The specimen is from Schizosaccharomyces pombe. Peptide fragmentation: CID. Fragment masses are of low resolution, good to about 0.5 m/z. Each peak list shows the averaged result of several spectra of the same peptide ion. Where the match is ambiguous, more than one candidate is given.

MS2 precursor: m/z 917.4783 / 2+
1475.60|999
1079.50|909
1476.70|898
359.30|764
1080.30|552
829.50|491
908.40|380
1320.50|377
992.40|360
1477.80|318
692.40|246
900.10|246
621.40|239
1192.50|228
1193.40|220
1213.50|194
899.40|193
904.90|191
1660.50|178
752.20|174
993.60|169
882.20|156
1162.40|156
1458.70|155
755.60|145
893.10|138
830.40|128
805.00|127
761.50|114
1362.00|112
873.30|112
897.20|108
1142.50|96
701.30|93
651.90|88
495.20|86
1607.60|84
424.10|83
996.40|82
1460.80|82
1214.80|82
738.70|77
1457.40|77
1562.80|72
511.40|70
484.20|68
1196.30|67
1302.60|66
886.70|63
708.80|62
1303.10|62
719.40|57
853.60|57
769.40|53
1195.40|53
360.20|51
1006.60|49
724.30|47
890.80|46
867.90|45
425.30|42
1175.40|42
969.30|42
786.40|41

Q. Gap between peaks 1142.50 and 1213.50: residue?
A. Between the peaks lies a gap of 71.00, matching alanine (A), for which the residue mass is 71.04.

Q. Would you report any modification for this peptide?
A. No, none.

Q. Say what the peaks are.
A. y3 +SPR at 359.30 | y5 +FD at 621.40 | y6 +A at 692.40 | y7 +H at 829.50 | y8 +Y at 992.40 | y9 +S at 1079.50 | y10 +I at 1192.50 | y11 +Q at 1320.50 | y14 +SSI at 1607.60 | b7 at 755.60 | b10 +SYH at 1142.50 | b11 +A at 1213.50 | b13 +FD at 1475.60 | b14 +S at 1562.80 | y11-H2O at 1302.60 | y11-H2O^2+ at 651.90 | b13-NH3 at 1458.70 | prec-H2O^2+ at 908.40 | y3 isotope at 360.20 | y7 isotope at 830.40 | y8 isotope at 993.60 | y9 isotope at 1080.30 | b13 isotope at 1476.70

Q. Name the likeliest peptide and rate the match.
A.
1. LLSSIQISYHAFDSPR: near certain

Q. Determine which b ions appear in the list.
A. b7, b10, b11, b13 and b14.